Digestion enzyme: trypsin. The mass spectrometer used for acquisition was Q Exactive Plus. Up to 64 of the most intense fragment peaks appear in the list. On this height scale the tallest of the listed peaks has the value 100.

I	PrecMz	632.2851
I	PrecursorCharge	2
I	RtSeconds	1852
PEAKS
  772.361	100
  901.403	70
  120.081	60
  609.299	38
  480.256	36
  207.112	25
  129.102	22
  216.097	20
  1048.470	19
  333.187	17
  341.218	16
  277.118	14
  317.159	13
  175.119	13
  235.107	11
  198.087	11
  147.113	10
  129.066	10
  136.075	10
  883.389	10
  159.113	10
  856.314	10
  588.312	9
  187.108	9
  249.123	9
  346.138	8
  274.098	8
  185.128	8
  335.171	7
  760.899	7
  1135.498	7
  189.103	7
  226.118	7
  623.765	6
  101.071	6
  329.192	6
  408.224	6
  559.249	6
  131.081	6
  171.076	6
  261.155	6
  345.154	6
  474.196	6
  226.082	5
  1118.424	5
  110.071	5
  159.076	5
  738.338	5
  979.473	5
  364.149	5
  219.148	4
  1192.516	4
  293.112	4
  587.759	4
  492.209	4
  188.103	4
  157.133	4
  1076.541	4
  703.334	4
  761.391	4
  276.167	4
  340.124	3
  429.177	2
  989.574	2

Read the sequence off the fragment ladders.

The neutral mass of the precursor (m/z 632.2851, 2+) is 1262.556 Da.

y series | from C-terminus | start H2O + H+ (19.018):
y1 175.119: +156.101 = R
y2 276.167: +101.048 = T
y3 333.187: +57.020 = G
y4 480.256: +147.069 = F
y5 609.299: +129.043 = E
y6 772.361: +163.062 = Y
y7 901.403: +129.042 = E
y8 1048.470: +147.067 = F
y9 1135.498: +87.028 = S
y10 1192.516: +57.018 = G
Subtracting the last y ion from MH+: 71.05 = A

b series, N-terminal end first, starting from the mass of a proton (1.007):
b? 129.066: +128.059 = perhaps Q, or A + G (order unknown)
b? 216.097: +87.031 = S
b? 492.209: +276.112 = perhaps E + F (order unknown)

The peptide AGSFEYEFGTR is the match, with a theoretical mass of 1262.557 Da.

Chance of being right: 99%
Ion assignments: 101.071: a2, 120.081: imm(F), 129.066: b2, 131.081: int GT-CO, 136.075: imm(Y), 159.076: int GT, 175.119: y1, 188.103: a3, 198.087: b3-H2O, 207.112: int SF-CO, 216.097: b3, 235.107: int SF, 249.123: int FE-CO, 276.167: y2, 277.118: int FE, 293.112: int EY, 333.187: y3, 345.154: b4-H2O, 346.138: int SFE-H2O, 364.149: int SFE, 474.196: b5-H2O, 480.256: y4, 492.209: b5, 559.249: y9-H2O 2+, 587.759: y10-H2O 2+, 609.299: y5, 623.765: p-NH3 2+, 772.361: y6, 883.389: y7-H2O, 901.403: y7, 1048.470: y8, 1135.498: y9, 1192.516: y10